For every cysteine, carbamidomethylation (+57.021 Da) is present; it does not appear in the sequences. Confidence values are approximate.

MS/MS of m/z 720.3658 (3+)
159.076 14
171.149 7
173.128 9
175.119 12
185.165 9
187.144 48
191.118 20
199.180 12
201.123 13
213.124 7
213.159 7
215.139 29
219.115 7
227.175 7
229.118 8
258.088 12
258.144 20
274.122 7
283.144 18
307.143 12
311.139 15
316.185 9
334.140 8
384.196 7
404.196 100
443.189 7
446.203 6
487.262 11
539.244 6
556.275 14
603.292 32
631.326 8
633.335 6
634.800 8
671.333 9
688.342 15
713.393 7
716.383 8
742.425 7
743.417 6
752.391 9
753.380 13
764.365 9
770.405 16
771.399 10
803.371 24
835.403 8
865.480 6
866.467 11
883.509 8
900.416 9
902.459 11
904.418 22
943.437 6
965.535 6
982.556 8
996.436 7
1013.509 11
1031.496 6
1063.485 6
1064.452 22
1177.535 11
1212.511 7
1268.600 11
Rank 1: TLIDNNVLVICTN[Deamidated]GGGIPCK
Match confidence: 99%
Molecular formula: C91H155N25O31S2
Calculated monoisotopic mass: 2158.0762 Da
Share of listed intensity explained: 53%
Backbone bonds with an ion: 11 of 19
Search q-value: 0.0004
Measured neutral mass: 2158.076 Da
Residues whose order the peaks leave open: T1-L2, I3-N6, L8-V9, G15-I17, C19-K20
Peak assignments: y(3) 404.196; a(2) 187.144; b(2) 215.139; y(8) 803.371; y(9) 904.418; y(10) 1064.452; b(7) 770.405; y(7) 688.342; b(7)-NH3 753.380; internal-ID-CO 201.123; y(2) 307.143; internal-LI-CO 199.180; y(11) 1177.535; b(8)-NH3 866.467; b(6) 671.333; b(7)-H2O 752.391; internal-VL-CO 185.165; b(9) 982.556; internal-ID 229.118; y(6) 631.326; internal-VL 213.159; internal-LI 227.175; internal-DNNV 443.189; internal-IC 274.122; b(9)-NH3 965.535; b(8)-H2O 865.480

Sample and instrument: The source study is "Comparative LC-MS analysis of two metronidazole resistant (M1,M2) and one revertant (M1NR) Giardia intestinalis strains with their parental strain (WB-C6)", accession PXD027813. The sample derives from Giardia lamblia ATCC 50803. Recorded for this sample: material: trophozoite cells; medium: TYI-S-33; strain: WB-C6; genotype: parental, metronidazole sensitive. The proteins had been digested by trypsin. Spectra were recorded on Q Exactive Plus using HCD fragmentation.